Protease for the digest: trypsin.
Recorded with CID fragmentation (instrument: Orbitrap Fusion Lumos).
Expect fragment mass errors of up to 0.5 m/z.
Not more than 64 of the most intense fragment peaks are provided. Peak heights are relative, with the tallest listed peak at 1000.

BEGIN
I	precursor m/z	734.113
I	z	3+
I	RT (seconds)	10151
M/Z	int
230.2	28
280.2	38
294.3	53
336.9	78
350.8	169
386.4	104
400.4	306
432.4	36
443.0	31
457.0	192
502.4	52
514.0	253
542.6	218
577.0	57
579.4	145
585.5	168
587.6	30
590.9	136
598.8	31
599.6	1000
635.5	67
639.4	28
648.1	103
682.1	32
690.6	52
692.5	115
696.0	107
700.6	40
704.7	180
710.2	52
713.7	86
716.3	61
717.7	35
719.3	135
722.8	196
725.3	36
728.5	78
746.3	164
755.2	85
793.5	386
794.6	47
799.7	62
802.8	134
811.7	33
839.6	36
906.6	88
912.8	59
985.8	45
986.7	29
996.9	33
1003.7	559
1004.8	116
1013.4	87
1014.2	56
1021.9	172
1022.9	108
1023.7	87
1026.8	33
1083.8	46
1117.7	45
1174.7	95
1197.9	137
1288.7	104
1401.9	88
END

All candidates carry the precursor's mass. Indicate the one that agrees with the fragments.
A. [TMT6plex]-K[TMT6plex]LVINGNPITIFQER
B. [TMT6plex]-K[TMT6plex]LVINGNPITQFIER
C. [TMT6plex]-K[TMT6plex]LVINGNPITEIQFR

A fits best. b and y ions matched to peaks: 30 for A, 27 for B and 27 for C.

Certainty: 0.99
Peak labels: b1++ (294.3); b2++ (350.8); b3++ (400.4); y3 (432.4); b4++ (457.0); y8++ (502.4); b5++ (514.0); b6++ (542.6); y4 (579.4); b1 (587.6); b7++ (599.6); b8++ (648.1); y5 (692.5); b2 (700.6); b9++ (704.7); b10-H2O++ (746.3); b10++ (755.2); y6 (793.5); y6 13C (794.6); b3 (799.7); b11-H2O++ (802.8); b11++ (811.7); y7 (906.6); b4 (912.8); y8 (1003.7); y8 13C (1004.8); b5 (1026.8); b6 (1083.8); y9 (1117.7); y10 (1174.7); b7 (1197.9); y11 (1288.7); y12 (1401.9)